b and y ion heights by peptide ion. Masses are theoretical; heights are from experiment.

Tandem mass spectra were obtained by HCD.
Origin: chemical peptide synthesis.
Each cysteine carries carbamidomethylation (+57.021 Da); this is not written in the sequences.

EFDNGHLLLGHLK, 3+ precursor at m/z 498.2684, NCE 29
147.113	17	y1
199.132	2	y3 2+
227.642	3	y4 2+
260.197	16	y2
277.118	3	b2
284.184	9	y5 2+
397.256	8	y3
454.277	49	y4
465.798	21	y8 2+
494.309	48	y9 2+
551.330	51	y10 2+
567.361	53	y5
608.844	100	y11 2+
673.846	3	b12 2+
680.445	33	y6
793.529	32	y7
930.588	3	y8

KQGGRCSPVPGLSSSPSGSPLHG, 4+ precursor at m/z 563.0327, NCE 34
212.121	2	y4 2+
213.098	35	y2
257.161	2	b2
326.182	2	y3
376.190	55	y8 2+
387.687	2	b7 2+
419.706	5	y9 2+
423.235	25	y4
436.214	5	b8 2+
442.231	6	b13 3+
485.748	42	b9 2+
510.267	6	y5
534.274	6	b10 2+
562.785	100	b11 2+
567.289	18	y6
619.327	32	b12 2+
640.318	3	y14 2+
654.321	36	y7
662.843	13	b13 2+
687.336	2	b6
706.359	6	b14 2+
749.875	6	b15 2+
751.373	47	y8
838.405	4	y9
925.437	3	y10
970.489	33	b9
1012.469	2	y11

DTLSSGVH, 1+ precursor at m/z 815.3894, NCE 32
156.077	100	y1
217.082	6	b2
255.145	18	y2
312.167	29	y3
330.166	5	b3
399.199	30	y4
417.198	10	b4
486.231	25	y5
561.251	15	b6
599.315	10	y6
660.320	6	b7
700.362	7	y7

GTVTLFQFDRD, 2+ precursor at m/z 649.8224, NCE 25
134.045	3	y1
159.076	5	b2
258.145	4	b3
290.146	5	y2
359.193	17	b4
405.173	10	y3
414.188	5	y6 2+
470.730	3	y7 2+
472.277	10	b5
521.254	5	y8 2+
552.241	21	y4
570.788	12	y9 2+
619.345	5	b6
621.312	6	y10 2+
680.300	32	y5
827.368	100	y6
940.452	35	y7
1041.500	43	y8
1140.568	4	y9